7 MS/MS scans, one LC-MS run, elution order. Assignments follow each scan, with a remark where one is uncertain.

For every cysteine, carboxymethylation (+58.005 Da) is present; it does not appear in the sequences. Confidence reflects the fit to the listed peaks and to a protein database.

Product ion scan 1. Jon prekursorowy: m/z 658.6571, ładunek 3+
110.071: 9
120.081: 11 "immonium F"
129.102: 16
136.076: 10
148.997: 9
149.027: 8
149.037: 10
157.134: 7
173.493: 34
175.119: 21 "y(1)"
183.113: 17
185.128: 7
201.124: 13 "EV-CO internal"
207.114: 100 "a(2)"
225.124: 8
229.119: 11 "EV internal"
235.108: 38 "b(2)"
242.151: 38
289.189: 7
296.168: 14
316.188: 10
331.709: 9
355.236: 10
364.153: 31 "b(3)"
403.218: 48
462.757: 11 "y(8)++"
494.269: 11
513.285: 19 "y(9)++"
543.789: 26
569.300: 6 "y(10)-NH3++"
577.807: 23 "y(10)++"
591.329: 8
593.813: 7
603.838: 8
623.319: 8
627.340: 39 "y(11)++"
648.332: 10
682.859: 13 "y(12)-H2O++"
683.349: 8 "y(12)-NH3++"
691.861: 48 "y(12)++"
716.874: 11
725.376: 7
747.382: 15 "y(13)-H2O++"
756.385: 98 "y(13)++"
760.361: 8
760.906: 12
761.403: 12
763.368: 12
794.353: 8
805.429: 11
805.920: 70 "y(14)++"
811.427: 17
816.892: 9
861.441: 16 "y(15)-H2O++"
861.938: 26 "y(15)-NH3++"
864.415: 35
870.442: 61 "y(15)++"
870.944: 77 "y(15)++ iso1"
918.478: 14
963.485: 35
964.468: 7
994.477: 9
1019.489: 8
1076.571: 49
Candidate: SFEVEEVETPNSTPPRR (prob. 99%)
Mods: none
Neutral mass: 1972.949 Da

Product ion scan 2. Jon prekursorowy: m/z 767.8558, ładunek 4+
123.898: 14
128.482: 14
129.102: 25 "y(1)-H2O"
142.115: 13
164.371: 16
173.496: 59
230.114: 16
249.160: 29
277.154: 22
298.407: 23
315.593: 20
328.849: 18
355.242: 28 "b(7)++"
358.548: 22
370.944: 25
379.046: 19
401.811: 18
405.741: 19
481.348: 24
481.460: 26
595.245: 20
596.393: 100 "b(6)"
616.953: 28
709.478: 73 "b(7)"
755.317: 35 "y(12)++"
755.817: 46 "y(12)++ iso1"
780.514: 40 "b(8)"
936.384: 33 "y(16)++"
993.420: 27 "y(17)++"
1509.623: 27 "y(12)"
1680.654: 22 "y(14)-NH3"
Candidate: RLAALALASSENSSSTPEECEEM[Oxidation]SEKPK (prob. 60%); none of these (prob. 40%)
Neutral mass: 3067.394 Da

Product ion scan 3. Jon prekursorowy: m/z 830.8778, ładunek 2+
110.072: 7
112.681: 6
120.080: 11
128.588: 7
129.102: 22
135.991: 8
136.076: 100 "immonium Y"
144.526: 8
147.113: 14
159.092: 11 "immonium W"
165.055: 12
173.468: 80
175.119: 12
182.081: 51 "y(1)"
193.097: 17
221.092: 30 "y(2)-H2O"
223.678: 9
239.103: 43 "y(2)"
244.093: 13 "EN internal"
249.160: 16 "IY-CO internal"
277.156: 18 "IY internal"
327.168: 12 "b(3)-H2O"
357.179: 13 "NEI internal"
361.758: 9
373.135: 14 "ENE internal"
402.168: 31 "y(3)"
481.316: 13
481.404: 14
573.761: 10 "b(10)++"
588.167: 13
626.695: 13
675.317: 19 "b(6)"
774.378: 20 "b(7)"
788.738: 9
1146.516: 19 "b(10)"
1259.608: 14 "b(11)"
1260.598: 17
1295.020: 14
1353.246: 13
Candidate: SKESGWVENEIYGY (prob. 90%)
Mods: none
Neutral mass: 1659.741 Da

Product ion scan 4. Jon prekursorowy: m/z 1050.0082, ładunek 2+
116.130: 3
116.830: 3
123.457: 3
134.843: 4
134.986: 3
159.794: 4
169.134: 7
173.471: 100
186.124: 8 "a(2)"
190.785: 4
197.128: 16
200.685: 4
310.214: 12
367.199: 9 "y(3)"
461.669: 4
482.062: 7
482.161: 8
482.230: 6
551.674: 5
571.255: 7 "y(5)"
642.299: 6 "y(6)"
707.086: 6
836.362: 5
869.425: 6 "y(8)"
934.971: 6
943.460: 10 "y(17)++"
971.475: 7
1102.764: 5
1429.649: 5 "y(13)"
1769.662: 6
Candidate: NVPVLFNDTETNLAGM[Oxidation]YGK (prob. 90%)
Mods: oxidation on M16
Neutral mass: 2098.002 Da

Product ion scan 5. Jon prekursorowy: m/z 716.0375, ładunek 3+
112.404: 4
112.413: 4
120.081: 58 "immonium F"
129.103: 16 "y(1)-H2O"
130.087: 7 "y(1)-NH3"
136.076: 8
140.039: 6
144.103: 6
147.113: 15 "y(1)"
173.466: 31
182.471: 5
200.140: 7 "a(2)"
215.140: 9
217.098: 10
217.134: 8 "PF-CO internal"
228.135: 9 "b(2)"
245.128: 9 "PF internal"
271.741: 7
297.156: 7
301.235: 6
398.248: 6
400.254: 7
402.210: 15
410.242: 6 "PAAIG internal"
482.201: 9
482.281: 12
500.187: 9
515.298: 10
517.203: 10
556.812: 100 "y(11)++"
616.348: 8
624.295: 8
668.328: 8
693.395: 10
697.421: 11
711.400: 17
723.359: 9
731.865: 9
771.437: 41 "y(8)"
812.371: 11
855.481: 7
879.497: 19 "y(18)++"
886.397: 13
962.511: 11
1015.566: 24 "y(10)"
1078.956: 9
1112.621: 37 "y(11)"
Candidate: INCVAAVFSAPPFPAAIGSQK (prob. 90%)
Mods: only the fixed ones
Neutral mass: 2145.091 Da

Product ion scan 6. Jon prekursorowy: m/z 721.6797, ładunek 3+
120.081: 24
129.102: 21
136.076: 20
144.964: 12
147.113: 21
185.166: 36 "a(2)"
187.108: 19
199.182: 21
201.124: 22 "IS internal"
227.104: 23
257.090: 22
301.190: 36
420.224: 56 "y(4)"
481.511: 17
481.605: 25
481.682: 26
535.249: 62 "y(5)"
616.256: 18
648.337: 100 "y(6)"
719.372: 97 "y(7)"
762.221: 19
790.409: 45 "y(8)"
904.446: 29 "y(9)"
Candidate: VISLQECLDEANAALDSASR (prob. 90%)
Mods: only the fixed ones
Neutral mass: 2162.017 Da

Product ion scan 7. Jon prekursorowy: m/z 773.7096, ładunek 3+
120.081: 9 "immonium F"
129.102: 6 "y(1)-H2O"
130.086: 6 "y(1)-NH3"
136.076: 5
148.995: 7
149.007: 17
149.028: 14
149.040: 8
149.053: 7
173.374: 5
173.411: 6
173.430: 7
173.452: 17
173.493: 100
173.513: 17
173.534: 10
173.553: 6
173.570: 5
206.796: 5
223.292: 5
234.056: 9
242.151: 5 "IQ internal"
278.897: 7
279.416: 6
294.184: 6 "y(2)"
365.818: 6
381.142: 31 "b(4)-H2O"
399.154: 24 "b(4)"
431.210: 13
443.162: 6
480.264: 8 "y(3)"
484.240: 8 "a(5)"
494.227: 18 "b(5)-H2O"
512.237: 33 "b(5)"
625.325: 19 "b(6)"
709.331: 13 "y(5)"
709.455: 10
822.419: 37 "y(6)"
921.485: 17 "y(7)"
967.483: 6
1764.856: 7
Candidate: [Gln->pyro-Glu]-QGTELLIQSDNDTVINDWFK (prob. 90%)
Mods: cyclisation to pyroglutamate on the N-terminus
Neutral mass: 2318.107 Da

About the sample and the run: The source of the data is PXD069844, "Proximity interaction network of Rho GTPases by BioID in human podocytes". The origin of the sample is Homo sapiens. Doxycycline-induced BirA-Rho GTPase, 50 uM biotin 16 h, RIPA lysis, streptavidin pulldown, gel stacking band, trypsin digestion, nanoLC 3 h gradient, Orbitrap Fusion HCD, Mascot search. Experimental condition: material: immortalized podocytes, streptavidin pulldown; treatment: BioID bait Cdc42; genotype: wild type. Digestion protease: trypsin. The instrument in this experiment was Orbitrap Fusion.